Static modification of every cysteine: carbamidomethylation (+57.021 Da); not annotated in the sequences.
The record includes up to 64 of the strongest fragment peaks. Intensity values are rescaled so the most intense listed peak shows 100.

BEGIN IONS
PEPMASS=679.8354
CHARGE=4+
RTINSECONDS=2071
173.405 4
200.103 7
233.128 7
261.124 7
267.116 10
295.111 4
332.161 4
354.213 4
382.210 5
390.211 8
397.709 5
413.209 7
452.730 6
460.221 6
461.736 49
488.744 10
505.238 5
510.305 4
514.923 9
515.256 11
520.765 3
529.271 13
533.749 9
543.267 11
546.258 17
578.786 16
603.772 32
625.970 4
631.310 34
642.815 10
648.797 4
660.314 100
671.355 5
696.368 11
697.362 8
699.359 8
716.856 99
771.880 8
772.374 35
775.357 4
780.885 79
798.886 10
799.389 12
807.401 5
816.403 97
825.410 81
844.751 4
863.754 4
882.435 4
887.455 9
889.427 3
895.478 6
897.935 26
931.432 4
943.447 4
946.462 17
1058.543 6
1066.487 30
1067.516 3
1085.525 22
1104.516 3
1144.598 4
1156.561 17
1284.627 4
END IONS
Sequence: AGGPVKGEEPYAQLIDDVTRDDQSR
Assignment confidence: 0.99
Calculated monoisotopic mass: 2715.3100 Da; Mass error: +0.9 ppm; Intensity explained: 82%; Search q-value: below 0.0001; Protein's organism: Ferrimicrobium acidiphilum; Order taken from the database: G2-V5, G7-E8, V18-D21, Q23-R25
Annotated peaks: int. AQ = 200.10, int. PY-CO = 233.13, int. PY = 261.12, int. PYA = 332.16, a5 = 354.21, b5 = 382.21, y3 = 390.21, b9++ = 413.21, b10-H2O++ = 452.73, int. PYAQ = 460.22, b10++ = 461.74, y8++ = 488.74, y4 = 505.24, b6 = 510.31, b11++ = 543.27, y9++ = 546.26, b12++ = 578.79, y10++ = 603.77, y16+++ = 631.31, b13++ = 642.82, y11++ = 660.31, b8 = 696.37, b14++ = 699.36, y12++ = 716.86, y13-H2O++ = 771.88, y13-NH3++ = 772.37, y13++ = 780.89, b9-H2O = 807.40, y14++ = 816.40, b9 = 825.41, y24+++ = 882.44, y15-NH3++ = 889.43, y15++ = 897.94, y16++ = 946.46, b11-H2O = 1067.52, b11 = 1085.53, b12 = 1156.56, b13 = 1284.63

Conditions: The sample was sourced from Ferrimicrobium acidiphilum DSM 19497. Sample conditions: strain: DSM 19497; material: cells. Digestion of the proteins employed trypsin. Acquisition: HCD on Orbitrap Fusion.